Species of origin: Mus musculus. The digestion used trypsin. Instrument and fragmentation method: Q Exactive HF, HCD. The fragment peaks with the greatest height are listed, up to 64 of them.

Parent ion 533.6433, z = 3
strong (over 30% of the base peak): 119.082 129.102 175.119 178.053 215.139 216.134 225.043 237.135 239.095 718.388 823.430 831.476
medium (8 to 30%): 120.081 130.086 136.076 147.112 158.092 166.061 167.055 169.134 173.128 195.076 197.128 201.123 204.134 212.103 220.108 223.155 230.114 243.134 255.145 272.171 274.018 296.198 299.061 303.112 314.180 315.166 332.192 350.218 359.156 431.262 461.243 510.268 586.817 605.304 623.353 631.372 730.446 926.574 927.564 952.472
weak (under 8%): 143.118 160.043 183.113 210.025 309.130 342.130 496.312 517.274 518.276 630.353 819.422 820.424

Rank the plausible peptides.
TQEVSKPVVSLVQGK, 0.99

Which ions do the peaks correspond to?
147.112 [y1] | 204.134 [y2] | 332.192 [y3] | 431.262 [y4] | 216.134 [y4 2+] | 631.372 [y6] | 730.446 [y7] | 926.574 [y9] | 230.114 [b2] | 359.156 [b3] | 129.102 [y1-H2O] | 130.086 [y1-NH3] | 314.180 [y3-H2O] | 315.166 [y3-NH3] | 212.103 [b2-H2O] | 342.130 [b3-NH3] | 718.388 [b14-NH3 2+] | 296.198 [internal-PVV] | 496.312 [internal-PVVSL]